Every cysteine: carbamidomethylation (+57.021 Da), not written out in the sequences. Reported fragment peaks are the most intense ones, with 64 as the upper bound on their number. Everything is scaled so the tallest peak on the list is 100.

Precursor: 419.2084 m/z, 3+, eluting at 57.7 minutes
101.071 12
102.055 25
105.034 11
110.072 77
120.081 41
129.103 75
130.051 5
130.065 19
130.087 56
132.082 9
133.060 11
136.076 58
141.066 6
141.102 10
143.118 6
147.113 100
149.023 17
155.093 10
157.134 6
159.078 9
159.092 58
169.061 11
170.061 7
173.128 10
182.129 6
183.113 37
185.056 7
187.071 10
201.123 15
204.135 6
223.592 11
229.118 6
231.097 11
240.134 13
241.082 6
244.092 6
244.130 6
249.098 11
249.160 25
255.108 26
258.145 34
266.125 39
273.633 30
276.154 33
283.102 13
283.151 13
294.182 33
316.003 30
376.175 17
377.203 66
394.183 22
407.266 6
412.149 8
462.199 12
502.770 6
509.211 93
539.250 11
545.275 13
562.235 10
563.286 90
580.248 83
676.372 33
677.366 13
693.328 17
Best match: HQQDALWTEK (99%)
Mods: none
Chemical formula: C55H82N16O18
Calculated mass: 1254.5993 Da
Intensity explained: 67%
Bonds covered: 8 of 9
Protein: Golgin subfamily A member 4 (GOLGA4, Q13439)
Protein positions: 621-630
Taxon: Homo sapiens
Order not fixed by the main ion series: H1-Q2
Peak labels:
147.113	y1
509.211	b4
563.286	y4
580.248	b5
110.072	imm. H
129.103	y1-H2O
377.203	y3
159.092	imm. W
130.087	y1-NH3
266.125	b2
258.145	y2-H2O
676.372	y5
276.154	y2
273.633	y4-NH3^2
255.108	b4^2
102.055	imm. E
394.183	b3
376.175	b3-H2O
693.328	b6
545.275	y4-H2O
101.071	imm. Q
231.097	internal TE
249.098	b2-NH3
562.235	b5-H2O
187.071	internal DA
159.078	internal DA-CO
244.092	internal QD

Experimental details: Organism(s): Homo sapiens. Experimental condition: material: colorectal tissue, microdissected cells (FFPE); clinical group: adenoma. Protease for the digest: trypsin. The experiment used HCD for fragmentation.